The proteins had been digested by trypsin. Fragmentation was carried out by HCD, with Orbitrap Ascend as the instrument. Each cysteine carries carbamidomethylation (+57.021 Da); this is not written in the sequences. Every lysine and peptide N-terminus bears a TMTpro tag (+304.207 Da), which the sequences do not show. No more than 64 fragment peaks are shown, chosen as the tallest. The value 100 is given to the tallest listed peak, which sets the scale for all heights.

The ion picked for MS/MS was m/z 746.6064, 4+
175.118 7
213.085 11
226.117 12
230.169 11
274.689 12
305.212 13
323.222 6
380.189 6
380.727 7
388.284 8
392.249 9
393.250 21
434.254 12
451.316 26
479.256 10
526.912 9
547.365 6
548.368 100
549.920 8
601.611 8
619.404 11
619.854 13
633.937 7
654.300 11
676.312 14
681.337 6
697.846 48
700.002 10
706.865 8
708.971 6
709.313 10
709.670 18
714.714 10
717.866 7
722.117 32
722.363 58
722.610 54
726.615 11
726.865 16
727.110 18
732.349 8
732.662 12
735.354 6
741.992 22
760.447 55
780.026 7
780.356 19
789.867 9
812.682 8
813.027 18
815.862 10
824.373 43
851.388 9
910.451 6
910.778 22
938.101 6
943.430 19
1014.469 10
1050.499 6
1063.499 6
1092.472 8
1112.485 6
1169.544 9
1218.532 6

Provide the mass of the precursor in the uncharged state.
2982.396 Da, obtained as 4 × (m/z − 1.00728).

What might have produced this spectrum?
#1 ESRQEEEDRDS[Phospho]PGPQVPDPK [confident]

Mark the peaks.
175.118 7 ?
213.085 11 internal-PD
226.117 12 internal-PQ
230.169 11 ?
274.689 12 y2++
305.212 13 intact tag
323.222 6 ?
380.189 6 internal-PGPQ
380.727 7 y4++
388.284 8 ?
392.249 9 ?
393.250 21 ?
434.254 12 b1
451.316 26 y1
479.256 10 internal-PGPQV
526.912 9 b10+++
547.365 6 ?
548.368 100 y2
549.920 8 ?
601.611 8 ?
619.404 11 ?
619.854 13 y9++
633.937 7 b13+++
654.300 11 b8++
676.312 14 ?
681.337 6 ?
697.846 48 ?
700.002 10 ?
706.865 8 ?
708.971 6 b15+++
709.313 10 ?
709.670 18 ?
714.714 10 ?
717.866 7 ?
722.117 32 precursor-H3PO4++++
722.363 58 precursor-H3PO4++++ 13C
722.610 54 precursor-H3PO4++++ 13C2
726.615 11 ?
726.865 16 ?
727.110 18 ?
732.349 8 b9++
732.662 12 ?
735.354 6 ?
741.992 22 b16+++
760.447 55 y4
780.026 7 ?
780.356 19 ?
789.867 9 b10++
812.682 8 b18+++
813.027 18 ?
815.862 10 ?
824.373 43 b11-H3PO4++
851.388 9 ?
910.451 6 ?
910.778 22 ?
938.101 6 ?
943.430 19 ?
1014.469 10 ?
1050.499 6 ?
1063.499 6 b16-H3PO4++
1092.472 8 ?
1112.485 6 b16++
1169.544 9 b18-H3PO4++
1218.532 6 b18++

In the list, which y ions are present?
y1, y2, y4 and y9.

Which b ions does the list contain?
b1, b8, b9, b10, b13, b15, b16 and b18.

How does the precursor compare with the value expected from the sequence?
The calculated m/z is 746.6127, so the error is -8.4 ppm.

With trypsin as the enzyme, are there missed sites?
The peptide has 2, after R3 and R9.